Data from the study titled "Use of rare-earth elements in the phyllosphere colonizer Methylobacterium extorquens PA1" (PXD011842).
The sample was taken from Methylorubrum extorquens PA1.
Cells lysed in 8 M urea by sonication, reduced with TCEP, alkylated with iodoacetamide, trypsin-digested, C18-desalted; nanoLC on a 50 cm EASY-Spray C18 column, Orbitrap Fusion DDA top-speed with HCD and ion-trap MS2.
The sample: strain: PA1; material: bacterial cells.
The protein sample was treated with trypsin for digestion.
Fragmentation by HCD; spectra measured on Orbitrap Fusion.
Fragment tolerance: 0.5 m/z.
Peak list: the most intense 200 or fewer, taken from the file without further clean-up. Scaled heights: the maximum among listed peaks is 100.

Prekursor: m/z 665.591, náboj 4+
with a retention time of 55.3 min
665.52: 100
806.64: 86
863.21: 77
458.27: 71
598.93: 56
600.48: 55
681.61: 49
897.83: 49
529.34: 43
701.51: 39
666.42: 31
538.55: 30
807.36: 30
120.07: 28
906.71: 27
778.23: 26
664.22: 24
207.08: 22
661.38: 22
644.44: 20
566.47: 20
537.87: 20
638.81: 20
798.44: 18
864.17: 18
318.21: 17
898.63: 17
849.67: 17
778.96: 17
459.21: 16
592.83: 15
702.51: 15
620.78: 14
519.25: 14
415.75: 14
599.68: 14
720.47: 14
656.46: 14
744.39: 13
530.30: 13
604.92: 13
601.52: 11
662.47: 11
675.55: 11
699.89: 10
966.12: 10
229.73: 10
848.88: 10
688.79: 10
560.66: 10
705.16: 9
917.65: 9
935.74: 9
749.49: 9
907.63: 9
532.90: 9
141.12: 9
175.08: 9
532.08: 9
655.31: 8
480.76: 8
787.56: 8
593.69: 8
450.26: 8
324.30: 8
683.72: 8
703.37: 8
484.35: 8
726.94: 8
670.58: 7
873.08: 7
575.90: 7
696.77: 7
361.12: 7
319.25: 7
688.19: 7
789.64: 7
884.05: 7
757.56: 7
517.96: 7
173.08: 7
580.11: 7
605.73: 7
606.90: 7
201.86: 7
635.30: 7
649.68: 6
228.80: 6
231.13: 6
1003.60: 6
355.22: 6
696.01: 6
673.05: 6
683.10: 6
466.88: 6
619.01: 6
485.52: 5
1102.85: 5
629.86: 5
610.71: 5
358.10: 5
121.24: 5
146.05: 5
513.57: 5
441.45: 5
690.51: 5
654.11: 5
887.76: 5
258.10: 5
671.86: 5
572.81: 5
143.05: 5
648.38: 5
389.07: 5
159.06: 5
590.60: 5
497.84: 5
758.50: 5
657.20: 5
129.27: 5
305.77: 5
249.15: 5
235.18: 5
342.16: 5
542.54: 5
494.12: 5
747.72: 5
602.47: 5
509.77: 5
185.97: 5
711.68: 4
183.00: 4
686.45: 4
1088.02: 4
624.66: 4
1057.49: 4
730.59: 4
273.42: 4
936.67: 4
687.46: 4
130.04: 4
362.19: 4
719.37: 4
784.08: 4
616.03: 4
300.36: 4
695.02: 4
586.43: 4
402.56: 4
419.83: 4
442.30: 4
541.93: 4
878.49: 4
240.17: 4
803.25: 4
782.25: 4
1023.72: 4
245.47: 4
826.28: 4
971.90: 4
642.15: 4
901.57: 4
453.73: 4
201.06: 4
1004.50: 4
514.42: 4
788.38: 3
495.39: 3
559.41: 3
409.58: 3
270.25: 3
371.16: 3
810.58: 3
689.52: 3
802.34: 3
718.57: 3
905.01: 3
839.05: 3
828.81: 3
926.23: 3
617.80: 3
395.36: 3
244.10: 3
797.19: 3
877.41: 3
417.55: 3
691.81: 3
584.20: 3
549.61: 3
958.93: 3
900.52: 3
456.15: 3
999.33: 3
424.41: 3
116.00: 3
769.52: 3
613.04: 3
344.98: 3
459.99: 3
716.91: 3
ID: FRYPTRPEHAALDGISFTAAPGER
Certainty: confident, 99%
Explained intensity: 32%
Bonds covered: 12 of 23
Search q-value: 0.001
Residues the ladder does not order: F1-E8, H9-L12, G22-E23
Ions assigned: immonium F = 120.07; y1 = 175.08; y3 = 361.12; y4 = 458.27; y4 M+1 = 459.21; y5 = 529.34; y5 M+1 = 530.30; y6 = 600.48; y6 M+1 = 601.52; parent-H2O^4+ = 661.38; y7 = 701.51; y7 M+1 = 702.51; b12^2+ = 720.47; b13^2+ = 778.23; b14^2+ = 806.64; y16^2+ = 807.36; b15^2+ = 863.21; b16-H2O^2+ = 897.83; b16^2+ = 906.71; y9-H2O = 917.65; y9 = 935.74; y9 M+1 = 936.67